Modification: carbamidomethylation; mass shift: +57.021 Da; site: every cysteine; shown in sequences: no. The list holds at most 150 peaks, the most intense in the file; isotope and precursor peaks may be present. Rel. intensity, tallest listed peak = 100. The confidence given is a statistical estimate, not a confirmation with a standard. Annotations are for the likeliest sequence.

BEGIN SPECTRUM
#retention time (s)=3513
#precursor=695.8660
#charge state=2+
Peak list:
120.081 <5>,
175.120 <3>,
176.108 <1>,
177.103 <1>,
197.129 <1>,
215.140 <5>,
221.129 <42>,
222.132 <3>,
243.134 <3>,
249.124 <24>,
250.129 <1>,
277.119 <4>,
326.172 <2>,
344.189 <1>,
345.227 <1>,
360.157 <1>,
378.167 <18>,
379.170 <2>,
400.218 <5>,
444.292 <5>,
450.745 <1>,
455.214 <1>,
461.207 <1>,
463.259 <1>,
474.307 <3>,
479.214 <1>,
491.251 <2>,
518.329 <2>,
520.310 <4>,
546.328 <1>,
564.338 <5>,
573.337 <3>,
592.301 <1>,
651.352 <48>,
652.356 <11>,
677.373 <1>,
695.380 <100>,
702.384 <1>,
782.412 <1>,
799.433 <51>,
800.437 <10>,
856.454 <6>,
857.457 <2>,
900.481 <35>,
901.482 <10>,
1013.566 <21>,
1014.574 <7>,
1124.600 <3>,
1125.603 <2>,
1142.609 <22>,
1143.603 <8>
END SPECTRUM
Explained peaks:
ion	m/z
y1+ +R	175.120
y3+ +GL	345.227
y4+ +V	444.292
y5+ +E	573.337
y6+ +E	702.384
y7+ +P	799.433
y7++	400.218
y8+ +T	900.481
y8++	450.745
y9+ +I	1013.566
y10+ +E	1142.609
b2+ +TF	249.124
b3+ +E	378.167
b4+ +I	491.251
b5+ +T	592.301
y7-NH3+	782.412
y10-H2O+	1124.600
b3-H2O+	360.157
a2+	221.129
a4+	463.259
internal-IT-H2O	197.129
internal-IT	215.140
internal-EI	243.134
internal-FE	277.119
internal-PEEV	455.214
Imm-F	120.081
a2+ isotope	222.132
b2+ isotope	250.129
b3+ isotope	379.170
y7+ isotope	800.437
y8+ isotope	901.482
y9+ isotope	1014.574
y10-H2O+ isotope	1125.603
y10+ isotope	1143.603
Candidate: TFEITPEEVGLR
P(correct): 99%
Alternatives: -
Mods: none; Formula: C62H99N15O21; Monoisotopic mass: 1389.7140 Da; Error: +2.5 ppm; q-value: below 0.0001; Source protein: Anthranilate phosphoribosyltransferase (trpD, Q57CZ9); Residues: 245-256; Species: Brucella abortus; Measured neutral mass: 1389.717 Da

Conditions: Taxon: Brucella abortus. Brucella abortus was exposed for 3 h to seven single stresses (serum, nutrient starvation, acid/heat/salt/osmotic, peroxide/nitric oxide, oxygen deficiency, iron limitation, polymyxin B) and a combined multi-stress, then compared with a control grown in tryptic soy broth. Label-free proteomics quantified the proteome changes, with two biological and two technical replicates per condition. Sample conditions: strain: 104-M; material: cells. The proteins were cleaved with trypsin. The instrument in this experiment was Q Exactive.